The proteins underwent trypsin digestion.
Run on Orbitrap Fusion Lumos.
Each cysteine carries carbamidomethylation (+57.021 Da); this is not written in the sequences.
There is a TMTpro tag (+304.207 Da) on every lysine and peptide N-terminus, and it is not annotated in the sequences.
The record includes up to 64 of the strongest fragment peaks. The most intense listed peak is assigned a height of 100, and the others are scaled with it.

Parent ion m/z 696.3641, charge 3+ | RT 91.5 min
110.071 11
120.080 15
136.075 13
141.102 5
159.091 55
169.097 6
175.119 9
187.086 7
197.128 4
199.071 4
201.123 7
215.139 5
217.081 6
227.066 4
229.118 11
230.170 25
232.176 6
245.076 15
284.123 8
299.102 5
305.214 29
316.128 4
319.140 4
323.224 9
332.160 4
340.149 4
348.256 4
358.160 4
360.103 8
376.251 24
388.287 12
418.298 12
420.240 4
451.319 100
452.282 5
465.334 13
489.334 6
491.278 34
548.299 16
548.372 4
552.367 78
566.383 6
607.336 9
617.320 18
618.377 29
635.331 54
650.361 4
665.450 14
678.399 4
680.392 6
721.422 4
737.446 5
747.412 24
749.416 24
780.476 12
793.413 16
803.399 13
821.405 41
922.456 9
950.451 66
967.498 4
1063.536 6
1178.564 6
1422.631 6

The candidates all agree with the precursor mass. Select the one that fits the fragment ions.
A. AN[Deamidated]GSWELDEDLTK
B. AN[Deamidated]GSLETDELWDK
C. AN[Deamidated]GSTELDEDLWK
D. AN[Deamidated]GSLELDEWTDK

AN[Deamidated]GSWELDEDLTK, labeled A.

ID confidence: high
Peak labels: 159.091 (Imm-W), 197.128 (LT-H2O internal), 201.123 (LD-CO internal), 215.139 (LT internal), 217.081 (DE-CO internal), 227.066 (DE-H2O internal), 229.118 (LD internal), 245.076 (DE internal), 305.214 (tag ion), 316.128 (WE internal), 340.149 (ELD-H2O internal), 348.256 (a1), 358.160 (ELD internal), 360.103 (DED internal), 376.251 (b1), 451.319 (y1), 491.278 (b2), 548.299 (b3), 552.367 (y2), 607.336 (a4), 617.320 (b4-H2O), 635.331 (b4), 665.450 (y3), 780.476 (y4), 793.413 (a5), 803.399 (b5-H2O), 821.405 (b5), 922.456 (a6), 950.451 (b6), 1063.536 (b7), 1178.564 (b8), 1422.631 (b10)